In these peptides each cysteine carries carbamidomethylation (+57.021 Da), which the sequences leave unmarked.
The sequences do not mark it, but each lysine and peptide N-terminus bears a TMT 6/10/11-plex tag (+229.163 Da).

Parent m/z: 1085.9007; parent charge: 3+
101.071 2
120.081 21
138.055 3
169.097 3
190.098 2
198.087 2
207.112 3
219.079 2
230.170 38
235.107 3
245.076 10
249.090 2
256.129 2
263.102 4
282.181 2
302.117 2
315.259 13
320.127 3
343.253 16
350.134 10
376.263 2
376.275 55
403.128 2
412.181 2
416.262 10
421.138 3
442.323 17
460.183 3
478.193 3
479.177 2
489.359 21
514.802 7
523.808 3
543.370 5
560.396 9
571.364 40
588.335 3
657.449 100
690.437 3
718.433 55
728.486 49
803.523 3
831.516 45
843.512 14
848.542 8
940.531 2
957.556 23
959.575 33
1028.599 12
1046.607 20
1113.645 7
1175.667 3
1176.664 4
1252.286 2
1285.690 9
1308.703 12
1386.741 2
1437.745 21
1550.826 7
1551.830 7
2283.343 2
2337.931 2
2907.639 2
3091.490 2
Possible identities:
1. IVEFLQSFDEITAM(+15.99)TGDGVNDAPALK: 99%
Modifications: oxidation on M14; Molecular formula: C139[13C]8H233N31[15N]2O47S; Calculated monoisotopic mass: 3254.6786 Da; Precursor error: +0.5 ppm; Explained intensity: 92%; Bond coverage: 20 of 25; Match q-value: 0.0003; Protein's organism: Mus musculus; Observed mass: 3254.680 Da; Order not fixed by the main ion series: F8-D9, T12-M14, G16-D17, G18-V19
Explained peaks: y1 (376.275), y2 (489.359), y3 (560.396), y4 (657.449), y5 (728.486), y6 (843.512), y7 (957.556), y9 (1113.645), y11 (1285.690), y12 (1386.741), b1 (343.253), b2 (442.323), b3 (571.364), b4 (718.433), b5 (831.516), b6 (959.575), b7 (1046.607), b9 (1308.703), b10 (1437.745), b11 (1550.826), y7-17 (940.531), b7-18 (1028.599), b8-18 (1175.667), a1 (315.259), a3 (543.370), a4 (690.437), a5 (803.523), internal-AP (169.097), internal-SF-28 (207.112), internal-AM(+15.99) (219.079), internal-SF (235.107), internal-DE (245.076), internal-M(+15.99)T (249.090), internal-FD (263.102), internal-PAL (282.181), internal-TAM(+15.99)-18 (302.117), internal-TAM(+15.99) (320.127), internal-SFD (350.134), internal-M(+15.99)TGD (421.138), internal-QSFD (478.193), internal-SFDE (479.177), Q immonium (101.071), F immonium (120.081), cleaved tag (230.170), b8-18 13C (1176.664), b11 13C (1551.830)

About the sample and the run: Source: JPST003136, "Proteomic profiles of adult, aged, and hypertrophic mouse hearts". Organism of origin: Mus musculus. Conditions of this sample: strain: C57BL/6J; material: heart left ventricle. Protease: trypsin. The spectra come from Q Exactive, and fragmentation was by HCD.